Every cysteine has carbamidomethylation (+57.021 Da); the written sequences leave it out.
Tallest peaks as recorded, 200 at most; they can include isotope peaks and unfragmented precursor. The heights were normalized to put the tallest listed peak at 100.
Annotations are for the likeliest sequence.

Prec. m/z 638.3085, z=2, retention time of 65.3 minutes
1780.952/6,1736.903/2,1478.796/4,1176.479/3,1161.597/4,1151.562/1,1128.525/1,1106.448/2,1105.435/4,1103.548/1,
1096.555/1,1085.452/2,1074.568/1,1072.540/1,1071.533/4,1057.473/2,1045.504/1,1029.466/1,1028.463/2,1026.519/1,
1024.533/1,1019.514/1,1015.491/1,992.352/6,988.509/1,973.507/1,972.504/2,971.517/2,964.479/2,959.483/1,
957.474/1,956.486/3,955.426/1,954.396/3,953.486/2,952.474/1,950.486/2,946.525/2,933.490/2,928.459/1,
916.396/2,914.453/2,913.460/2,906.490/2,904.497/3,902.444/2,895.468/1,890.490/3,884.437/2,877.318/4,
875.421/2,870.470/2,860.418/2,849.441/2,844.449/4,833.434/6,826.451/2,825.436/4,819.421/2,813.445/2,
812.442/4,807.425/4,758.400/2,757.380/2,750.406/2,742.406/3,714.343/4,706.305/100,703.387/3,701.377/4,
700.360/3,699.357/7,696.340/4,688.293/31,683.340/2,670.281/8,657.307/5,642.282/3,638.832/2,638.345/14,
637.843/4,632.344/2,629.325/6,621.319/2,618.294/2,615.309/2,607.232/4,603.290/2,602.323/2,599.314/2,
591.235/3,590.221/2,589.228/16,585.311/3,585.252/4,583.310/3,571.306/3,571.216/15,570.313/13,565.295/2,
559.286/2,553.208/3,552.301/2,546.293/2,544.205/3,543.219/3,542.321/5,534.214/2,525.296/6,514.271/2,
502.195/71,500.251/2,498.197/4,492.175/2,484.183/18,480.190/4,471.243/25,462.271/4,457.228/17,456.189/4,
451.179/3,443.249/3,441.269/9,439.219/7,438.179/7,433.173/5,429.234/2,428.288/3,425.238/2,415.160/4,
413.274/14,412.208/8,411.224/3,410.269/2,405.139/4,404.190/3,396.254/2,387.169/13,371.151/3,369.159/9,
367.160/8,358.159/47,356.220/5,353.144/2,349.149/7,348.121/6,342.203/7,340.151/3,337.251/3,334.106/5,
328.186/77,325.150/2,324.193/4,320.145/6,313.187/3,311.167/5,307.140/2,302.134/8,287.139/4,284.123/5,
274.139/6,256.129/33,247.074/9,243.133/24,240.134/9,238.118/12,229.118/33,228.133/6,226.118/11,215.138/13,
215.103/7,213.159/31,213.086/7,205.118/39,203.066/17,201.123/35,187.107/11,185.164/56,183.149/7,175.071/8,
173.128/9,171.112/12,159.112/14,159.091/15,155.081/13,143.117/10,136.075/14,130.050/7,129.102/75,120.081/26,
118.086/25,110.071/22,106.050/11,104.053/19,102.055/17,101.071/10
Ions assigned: 118.086: y1 | 205.118: y2 | 320.145: y3 | 451.179: y4 | 706.305: y7 | 213.159: b2 | 328.186: b3 | 441.269: b4 | 570.313: b5 | 825.436: b8 | 187.107: y2-H2O | 302.134: y3-H2O | 433.173: y4-H2O | 688.293: y7-H2O | 552.301: b5-H2O | 807.425: b8-H2O | 185.164: a2 | 413.274: a4 | 542.321: a5 | 238.118: internal-PGT-H2O | 256.129: internal-PGT | 284.123: internal-EPG | 334.106: internal-MDS | 340.151: internal-DLE-H2O | 348.121: internal-TMD | 358.159: internal-DLE | 387.169: internal-PGTM | 457.228: internal-VDLE | 502.195: internal-PGTMD | 589.228: internal-PGTMDS | 102.055: Imm-E | 104.053: Imm-M
Interpretation: LVDLEPGTMDSV
Conf.: 99%
Also possible: none
Calculated mass: 1274.6064 Da | Precursor error: -3.1 ppm | Share of listed intensity explained: 44% | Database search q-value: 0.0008 | Observed mass: 1274.602 Da

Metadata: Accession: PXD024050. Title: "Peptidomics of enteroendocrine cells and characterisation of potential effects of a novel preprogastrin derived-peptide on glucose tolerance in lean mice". The origin of the sample is Mus musculus. Sample preparation did not include digestion with a protease. Note that the instrument was Q Exactive.